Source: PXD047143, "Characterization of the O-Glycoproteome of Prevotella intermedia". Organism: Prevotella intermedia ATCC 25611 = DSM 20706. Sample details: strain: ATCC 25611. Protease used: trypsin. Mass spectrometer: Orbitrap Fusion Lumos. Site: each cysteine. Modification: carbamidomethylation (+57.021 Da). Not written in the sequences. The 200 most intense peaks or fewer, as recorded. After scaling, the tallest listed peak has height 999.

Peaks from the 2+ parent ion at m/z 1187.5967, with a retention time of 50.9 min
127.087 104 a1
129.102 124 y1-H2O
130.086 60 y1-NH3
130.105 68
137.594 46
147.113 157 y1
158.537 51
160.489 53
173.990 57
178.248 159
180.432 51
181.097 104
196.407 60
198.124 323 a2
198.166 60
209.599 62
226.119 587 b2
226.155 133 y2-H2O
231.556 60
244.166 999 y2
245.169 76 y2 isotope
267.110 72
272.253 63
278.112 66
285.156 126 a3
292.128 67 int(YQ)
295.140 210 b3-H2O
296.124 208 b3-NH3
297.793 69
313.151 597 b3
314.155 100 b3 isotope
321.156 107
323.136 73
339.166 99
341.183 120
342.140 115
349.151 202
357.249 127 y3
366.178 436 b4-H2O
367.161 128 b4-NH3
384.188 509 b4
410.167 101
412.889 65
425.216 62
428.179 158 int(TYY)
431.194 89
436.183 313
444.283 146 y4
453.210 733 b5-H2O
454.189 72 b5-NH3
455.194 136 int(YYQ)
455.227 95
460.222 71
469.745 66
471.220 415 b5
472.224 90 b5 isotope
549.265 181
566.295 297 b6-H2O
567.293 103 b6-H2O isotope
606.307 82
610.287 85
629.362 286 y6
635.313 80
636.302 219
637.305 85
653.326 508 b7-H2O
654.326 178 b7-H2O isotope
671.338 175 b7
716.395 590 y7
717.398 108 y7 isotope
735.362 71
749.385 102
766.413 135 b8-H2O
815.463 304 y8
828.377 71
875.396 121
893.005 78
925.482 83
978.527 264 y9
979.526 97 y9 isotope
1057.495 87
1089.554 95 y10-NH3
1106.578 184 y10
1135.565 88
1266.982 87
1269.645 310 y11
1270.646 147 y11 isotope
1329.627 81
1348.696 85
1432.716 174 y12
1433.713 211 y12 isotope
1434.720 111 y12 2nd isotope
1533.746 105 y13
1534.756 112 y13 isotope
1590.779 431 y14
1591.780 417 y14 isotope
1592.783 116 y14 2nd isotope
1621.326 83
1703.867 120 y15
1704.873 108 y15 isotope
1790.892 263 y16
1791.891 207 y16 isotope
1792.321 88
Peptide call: (+26)-QASASLSLGTYYQYVSGQSIPK (prob. 0.90)
Calculated monoisotopic mass: 2373.1852 Da | Precursor error: -2.7 ppm | Matched intensity: 74% | Precursor neutral mass: 2373.179 Da